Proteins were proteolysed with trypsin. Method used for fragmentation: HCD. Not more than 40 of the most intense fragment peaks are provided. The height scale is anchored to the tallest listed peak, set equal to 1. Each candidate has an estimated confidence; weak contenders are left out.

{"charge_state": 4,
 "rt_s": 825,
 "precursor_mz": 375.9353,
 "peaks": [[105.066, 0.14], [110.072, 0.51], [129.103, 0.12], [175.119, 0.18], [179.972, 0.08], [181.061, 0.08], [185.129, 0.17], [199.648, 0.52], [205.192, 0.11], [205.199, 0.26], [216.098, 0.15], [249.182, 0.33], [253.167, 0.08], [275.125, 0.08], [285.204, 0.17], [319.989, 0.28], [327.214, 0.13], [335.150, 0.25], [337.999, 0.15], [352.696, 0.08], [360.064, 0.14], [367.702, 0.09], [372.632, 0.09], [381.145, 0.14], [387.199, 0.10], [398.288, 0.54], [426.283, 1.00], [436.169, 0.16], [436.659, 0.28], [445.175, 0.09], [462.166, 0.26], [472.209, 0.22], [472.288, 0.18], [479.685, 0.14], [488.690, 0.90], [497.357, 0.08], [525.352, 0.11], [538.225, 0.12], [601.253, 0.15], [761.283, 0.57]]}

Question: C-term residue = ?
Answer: R (arginine).

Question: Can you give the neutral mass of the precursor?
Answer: Result 1499.712 Da; calc: (m/z − 1.00728) × 4.

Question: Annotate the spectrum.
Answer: 175.12 (y1), 335.15 (y2), 472.21 (y3), 601.25 (y4), 761.28 (y5), 381.15 (y5²⁺), 445.18 (y6²⁺), 488.69 (y7²⁺), 538.23 (y8²⁺), 327.21 (b3), 426.28 (b4), 525.35 (b5), 372.63 (y5-NH3²⁺), 436.17 (y6-H2O²⁺), 436.66 (y6-NH3²⁺), 479.69 (y7-H2O²⁺), 253.17 (b2-NH3), 398.29 (a4), 497.36 (a5), 216.10 (internal-SQ), 110.07 (immonium H)

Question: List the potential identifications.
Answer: LRGVVSQC[+57.0215]EHC[+57.0215]R
Confidence: very strong, 99%

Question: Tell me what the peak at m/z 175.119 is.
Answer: The ion observed at m/z 175.119 is y1. It represents the last residue (R), charge 1+.

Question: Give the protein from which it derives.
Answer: Zinc finger MYM-type protein 3 (ZMYM3, Q14202), residues 626 to 637.

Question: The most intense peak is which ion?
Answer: m/z 426.283 is identified as b4, representing the first 4 residues (LRGV), charge 1+.